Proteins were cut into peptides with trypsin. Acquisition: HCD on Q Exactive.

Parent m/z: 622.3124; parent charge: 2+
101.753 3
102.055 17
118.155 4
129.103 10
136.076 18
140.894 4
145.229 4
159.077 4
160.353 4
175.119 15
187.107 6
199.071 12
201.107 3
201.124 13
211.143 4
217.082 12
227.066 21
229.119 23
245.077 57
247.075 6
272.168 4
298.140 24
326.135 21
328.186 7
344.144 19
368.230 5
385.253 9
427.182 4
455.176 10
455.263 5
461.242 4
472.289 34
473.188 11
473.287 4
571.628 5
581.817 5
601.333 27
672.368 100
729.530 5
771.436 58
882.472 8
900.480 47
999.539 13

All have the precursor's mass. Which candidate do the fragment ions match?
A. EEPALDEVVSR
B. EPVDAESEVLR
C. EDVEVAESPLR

EDVEVAESPLR, listed as C. Per candidate, the matched b and y ions number 2 for A, 1 for B and 11 for C.

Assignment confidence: almost certain, 99%
Peak annotations:
ion	m/z
y1	175.119
y3	385.253
y4	472.289
y5	601.333
y6	672.368
y7	771.436
y8	900.480
y9	999.539
b2	245.077
b3	344.144
b4	473.188
y3-NH3	368.230
y4-NH3	455.263
y8-H2O	882.472
b2-H2O	227.066
b3-H2O	326.135
b4-H2O	455.176
a1	102.055
a2	217.082
int. VE-CO	201.124
int. PL	211.143
int. VE	229.119
int. VEV	328.186